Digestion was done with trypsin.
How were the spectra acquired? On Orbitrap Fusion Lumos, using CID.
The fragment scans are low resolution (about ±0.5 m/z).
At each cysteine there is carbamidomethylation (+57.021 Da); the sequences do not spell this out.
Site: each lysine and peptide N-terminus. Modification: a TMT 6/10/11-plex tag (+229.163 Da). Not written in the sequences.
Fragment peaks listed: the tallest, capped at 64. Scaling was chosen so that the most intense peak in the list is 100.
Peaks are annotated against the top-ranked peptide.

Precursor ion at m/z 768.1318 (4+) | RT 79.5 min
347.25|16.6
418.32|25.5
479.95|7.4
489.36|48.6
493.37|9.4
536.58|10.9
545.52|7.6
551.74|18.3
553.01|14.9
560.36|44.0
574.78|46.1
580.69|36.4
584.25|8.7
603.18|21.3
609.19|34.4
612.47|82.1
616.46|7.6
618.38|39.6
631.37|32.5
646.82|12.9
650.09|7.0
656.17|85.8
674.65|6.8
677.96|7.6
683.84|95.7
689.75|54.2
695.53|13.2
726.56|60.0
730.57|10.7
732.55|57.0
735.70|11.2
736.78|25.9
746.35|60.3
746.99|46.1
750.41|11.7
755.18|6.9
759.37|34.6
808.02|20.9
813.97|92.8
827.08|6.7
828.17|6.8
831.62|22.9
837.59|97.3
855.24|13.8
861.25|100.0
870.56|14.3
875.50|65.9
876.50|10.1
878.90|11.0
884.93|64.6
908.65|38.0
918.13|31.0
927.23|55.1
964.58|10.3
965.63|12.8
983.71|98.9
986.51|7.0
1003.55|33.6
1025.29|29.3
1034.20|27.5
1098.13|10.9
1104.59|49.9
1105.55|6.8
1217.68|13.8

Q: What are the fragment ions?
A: 347.25: y3 | 418.32: y4 | 489.36: y5 | 560.36: y6 | 631.37: y7 | 746.35: y8 | 875.50: y9 | 1003.55: y10 | 1104.59: y11 | 553.01: y11++ | 1217.68: y12 | 730.57: b4 | 584.25: b8++ | 726.56: b10++ | 827.08: b12++ | 870.56: b13++ | 927.23: b14++ | 983.71: b15++ | 656.17: b15+++ | 1034.20: b16++ | 1098.13: b17++ | 732.55: b17+++ | 813.97: b19+++ | 837.59: b20+++ | 884.93: b22+++ | 908.65: b23+++ | 986.51: y10-NH3 | 1025.29: b16-H2O++ | 878.90: y17++ or b22-H2O+++ | 876.50: y9 M+1 | 1105.55: y11 M+1

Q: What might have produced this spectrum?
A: QQMLHAQTFHSNSLLTQEDAAAAGDR, 99%

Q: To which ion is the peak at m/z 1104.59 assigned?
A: Assignment for m/z 1104.59: y11, i.e. the last 11 residues (TQEDAAAAGDR), charge 1+.

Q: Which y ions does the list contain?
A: y3, y4, y5, y6, y7, y8, y9, y10, y11 and y12.

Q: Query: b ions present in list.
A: b4, b8, b10, b12, b13, b14, b15, b16, b17, b19, b20, b22 and b23.